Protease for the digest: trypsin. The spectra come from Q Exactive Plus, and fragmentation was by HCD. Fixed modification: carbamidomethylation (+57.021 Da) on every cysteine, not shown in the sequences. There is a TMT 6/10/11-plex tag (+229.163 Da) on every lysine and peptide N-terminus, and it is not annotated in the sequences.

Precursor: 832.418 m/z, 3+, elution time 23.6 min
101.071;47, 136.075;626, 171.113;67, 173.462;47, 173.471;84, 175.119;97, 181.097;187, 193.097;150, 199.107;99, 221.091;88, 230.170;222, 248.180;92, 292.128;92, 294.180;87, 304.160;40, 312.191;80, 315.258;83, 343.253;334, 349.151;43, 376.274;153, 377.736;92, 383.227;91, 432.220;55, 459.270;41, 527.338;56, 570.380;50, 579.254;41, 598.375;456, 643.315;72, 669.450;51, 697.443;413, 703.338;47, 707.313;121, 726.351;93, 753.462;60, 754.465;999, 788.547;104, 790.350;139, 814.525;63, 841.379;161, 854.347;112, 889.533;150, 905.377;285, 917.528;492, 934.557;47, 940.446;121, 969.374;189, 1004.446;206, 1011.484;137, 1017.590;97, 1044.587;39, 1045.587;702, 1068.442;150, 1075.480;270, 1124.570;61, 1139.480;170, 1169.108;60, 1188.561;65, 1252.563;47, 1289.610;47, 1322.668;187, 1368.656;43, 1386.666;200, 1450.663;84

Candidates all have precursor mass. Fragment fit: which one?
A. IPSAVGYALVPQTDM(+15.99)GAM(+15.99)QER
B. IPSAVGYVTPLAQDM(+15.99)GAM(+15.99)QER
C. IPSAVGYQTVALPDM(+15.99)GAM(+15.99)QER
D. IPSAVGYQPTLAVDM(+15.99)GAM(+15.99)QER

IPSAVGYQPTLAVDM(+15.99)GAM(+15.99)QER, listed as D. b and y ions matched to peaks: 13 for A, 13 for B, 15 for C and 18 for D.

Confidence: 0.99
Annotation: y(1) 175.119; y(2) 304.160; y(3) 432.220; y(4) 579.254; y(6) 707.313; y(7) 854.347; y(8) 969.374; y(9) 1068.442; y(10) 1139.480; y(11) 1252.563; y(13) 1450.663; b(1) 343.253; b(3) 527.338; b(4) 598.375; b(5) 697.443; b(6) 754.465; b(7) 917.528; b(8) 1045.587; y(6)-CH4SO 643.315; y(7)-CH4SO 790.350; y(8)-CH4SO 905.377; y(9)-CH4SO 1004.446; y(10)-CH4SO 1075.480; y(11)-CH4SO 1188.561; y(12)-CH4SO 1289.610; y(13)-CH4SO 1386.666; a(1) 315.258; a(4) 570.380; a(5) 669.450; a(7) 889.533; a(8) 1017.590; int AV 171.113; int PT-H2O 181.097; int GY-CO 193.097; int PT 199.107; int GY 221.091; int YQ 292.128; int PTL-H2O 294.180; int PTL 312.191; int GYQ 349.151; int PTLA 383.227; Q immonium 101.071; Y immonium 136.075; intact tag 230.170